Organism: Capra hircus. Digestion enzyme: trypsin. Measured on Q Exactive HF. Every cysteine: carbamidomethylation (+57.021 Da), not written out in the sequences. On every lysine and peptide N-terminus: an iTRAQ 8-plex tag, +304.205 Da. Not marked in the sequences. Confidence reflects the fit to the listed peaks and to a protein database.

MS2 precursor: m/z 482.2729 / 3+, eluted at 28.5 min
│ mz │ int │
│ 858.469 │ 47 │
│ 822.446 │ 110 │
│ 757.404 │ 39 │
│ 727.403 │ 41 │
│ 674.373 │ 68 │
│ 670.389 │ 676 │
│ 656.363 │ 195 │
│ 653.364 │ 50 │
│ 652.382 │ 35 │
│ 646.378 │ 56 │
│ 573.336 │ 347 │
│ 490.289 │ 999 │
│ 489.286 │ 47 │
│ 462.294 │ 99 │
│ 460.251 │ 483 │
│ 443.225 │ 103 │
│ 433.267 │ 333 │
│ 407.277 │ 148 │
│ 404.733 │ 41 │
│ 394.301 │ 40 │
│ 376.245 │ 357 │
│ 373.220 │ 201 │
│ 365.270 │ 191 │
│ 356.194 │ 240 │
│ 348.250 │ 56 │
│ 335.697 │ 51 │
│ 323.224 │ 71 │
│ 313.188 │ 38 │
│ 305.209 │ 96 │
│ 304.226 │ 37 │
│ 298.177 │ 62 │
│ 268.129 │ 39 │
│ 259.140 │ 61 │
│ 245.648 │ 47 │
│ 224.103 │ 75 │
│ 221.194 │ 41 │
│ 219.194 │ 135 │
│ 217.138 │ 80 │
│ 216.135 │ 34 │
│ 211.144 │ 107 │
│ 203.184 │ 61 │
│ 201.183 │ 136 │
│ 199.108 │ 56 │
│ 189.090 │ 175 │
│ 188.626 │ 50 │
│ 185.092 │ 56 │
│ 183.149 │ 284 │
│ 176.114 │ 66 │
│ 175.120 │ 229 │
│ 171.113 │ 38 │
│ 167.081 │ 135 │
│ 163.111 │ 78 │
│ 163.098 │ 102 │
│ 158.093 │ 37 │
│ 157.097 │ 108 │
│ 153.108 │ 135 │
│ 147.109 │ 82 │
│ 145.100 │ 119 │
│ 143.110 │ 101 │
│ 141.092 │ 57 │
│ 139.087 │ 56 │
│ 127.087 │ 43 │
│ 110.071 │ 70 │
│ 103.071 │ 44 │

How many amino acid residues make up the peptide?
Number of residues: 12.

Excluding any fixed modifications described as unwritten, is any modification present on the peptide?
None.

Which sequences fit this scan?
AGGPSTPLSPTR [very strong, 99%]

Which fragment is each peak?
y1	175.120
y3	373.220
y4	460.251
y5	573.336
y6	670.389
y6++	335.697
y8	858.469
b1	376.245
b2	433.267
b3	490.289
b5	674.373
y1-NH3	158.093
y2-NH3	259.140
y3-NH3	356.194
y4-NH3	443.225
y6-H2O	652.382
y6-NH3	653.364
b5-H2O	656.363
a3	462.294
a5	646.378
int(PS-CO)	157.097
int(PS-H2O)	167.081
int(TP-CO)	171.113
int(PL-CO)	183.149
int(PS)	185.092
int(TP)	199.108
int(PL)	211.144
int(PLS)	298.177

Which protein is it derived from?
Lamin-B2 (LMNB2, A0A452EGB7), residues 29 to 40.

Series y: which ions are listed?
y1, y3, y4, y5, y6 and y8.

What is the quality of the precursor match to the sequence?
Referenced to the computed m/z of 482.2736, the error is -1.4 ppm.

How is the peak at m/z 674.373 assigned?
m/z 674.373 is identified as b5, representing the first 5 residues (AGGPS), charge 1+.